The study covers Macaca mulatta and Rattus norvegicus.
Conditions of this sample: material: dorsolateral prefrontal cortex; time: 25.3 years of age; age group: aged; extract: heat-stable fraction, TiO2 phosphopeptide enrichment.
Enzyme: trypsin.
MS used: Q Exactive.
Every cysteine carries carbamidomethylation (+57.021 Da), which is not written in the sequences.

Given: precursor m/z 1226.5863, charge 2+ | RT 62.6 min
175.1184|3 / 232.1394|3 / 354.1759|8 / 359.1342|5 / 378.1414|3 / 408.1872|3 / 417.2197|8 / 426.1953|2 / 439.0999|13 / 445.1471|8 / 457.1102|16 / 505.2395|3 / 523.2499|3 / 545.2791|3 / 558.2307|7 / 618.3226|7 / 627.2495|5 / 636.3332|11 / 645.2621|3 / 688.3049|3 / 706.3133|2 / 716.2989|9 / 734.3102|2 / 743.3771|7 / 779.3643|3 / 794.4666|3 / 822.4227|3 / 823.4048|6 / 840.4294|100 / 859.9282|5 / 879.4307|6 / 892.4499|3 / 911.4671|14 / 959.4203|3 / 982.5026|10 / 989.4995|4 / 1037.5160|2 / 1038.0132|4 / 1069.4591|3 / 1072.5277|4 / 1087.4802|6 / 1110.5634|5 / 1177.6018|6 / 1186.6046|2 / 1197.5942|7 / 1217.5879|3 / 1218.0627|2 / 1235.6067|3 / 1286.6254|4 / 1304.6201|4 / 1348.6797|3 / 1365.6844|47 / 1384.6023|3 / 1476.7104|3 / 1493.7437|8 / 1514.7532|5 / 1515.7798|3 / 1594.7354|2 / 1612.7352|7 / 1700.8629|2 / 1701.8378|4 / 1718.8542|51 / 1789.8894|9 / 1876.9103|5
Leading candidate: LPS(+79.97)PTSAPQQPASQAAPPTQGQGR (99%)
Modified residues: phosphorylation on S3 | Bond coverage: 16 of 23 | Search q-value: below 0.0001 | From protein: Synapsin-1 (SYN1, H9EU66) | Order taken from the database: L1-S3, P4-T5, P8-Q9, P11-A12, P18-T19, G21-Q22
Marked peaks: y1 (175.1184), y2 (232.1394), y4 (417.2197), y5 (545.2791), y7 (743.3771), y8 (840.4294), y9 (911.4671), y10 (982.5026), y11 (1110.5634), y12 (1197.5942), y14 (1365.6844), y15 (1493.7437), y17 (1718.8542), y17²⁺ (859.9282), y18 (1789.8894), y19 (1876.9103), y21²⁺ (1038.0132), b3 (378.1414), b7 (734.3102), b9 (959.4203), b10 (1087.4802), b16 (1612.7352), y8-H2O (822.4227), y8-NH3 (823.4048), y15-NH3 (1476.7104), y17-NH3 (1701.8378), y22-H3PO4²⁺ (1072.5277), b5-H2O (558.2307), b6-H2O (645.2621), b7-H3PO4 (636.3332), b7-H2O (716.2989), b10-H2O (1069.4591), b16-H3PO4 (1514.7532), b16-H2O (1594.7354), a7 (706.3133), parent-H3PO4²⁺ (1177.6018), parent-NH3²⁺ (1218.0627), internal-PQQ (354.1759)